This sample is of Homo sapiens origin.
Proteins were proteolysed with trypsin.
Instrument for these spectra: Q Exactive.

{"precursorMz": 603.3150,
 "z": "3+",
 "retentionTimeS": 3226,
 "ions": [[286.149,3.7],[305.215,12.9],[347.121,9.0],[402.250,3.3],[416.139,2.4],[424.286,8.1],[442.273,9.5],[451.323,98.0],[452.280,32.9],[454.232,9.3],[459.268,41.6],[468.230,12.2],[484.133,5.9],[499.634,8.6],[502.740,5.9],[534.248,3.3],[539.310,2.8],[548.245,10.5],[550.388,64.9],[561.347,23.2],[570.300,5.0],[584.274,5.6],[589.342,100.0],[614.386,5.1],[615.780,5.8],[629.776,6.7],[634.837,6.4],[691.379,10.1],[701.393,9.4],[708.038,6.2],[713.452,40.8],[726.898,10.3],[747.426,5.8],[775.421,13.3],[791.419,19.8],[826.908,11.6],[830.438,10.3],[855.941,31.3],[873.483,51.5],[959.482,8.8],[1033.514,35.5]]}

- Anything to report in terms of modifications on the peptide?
  Yes, a TMTpro tag on the N-terminus, carbamidomethylation on C4, carbamidomethylation on C5 and a TMTpro tag on K8.

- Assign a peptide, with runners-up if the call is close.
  {"[TMTpro]-FHWC[Carbamidomethyl]C[Carbamidomethyl]YVK[TMTpro]": "99%"}

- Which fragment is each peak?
  451.323 [y1]; 550.388 [y2]; 713.452 [y3]; 873.483 [y4]; 1033.514 [y5]; 452.280 [b1]; 589.342 [b2]; 775.421 [b3]; 468.230 [b4++]; 548.245 [b5++]; 629.776 [b6++]; 424.286 [a1]; 561.347 [a2]; 747.426 [a3]; 484.133 [internal C[Carbamidomethyl]C[Carbamidomethyl]Y]; 305.215 [intact tag]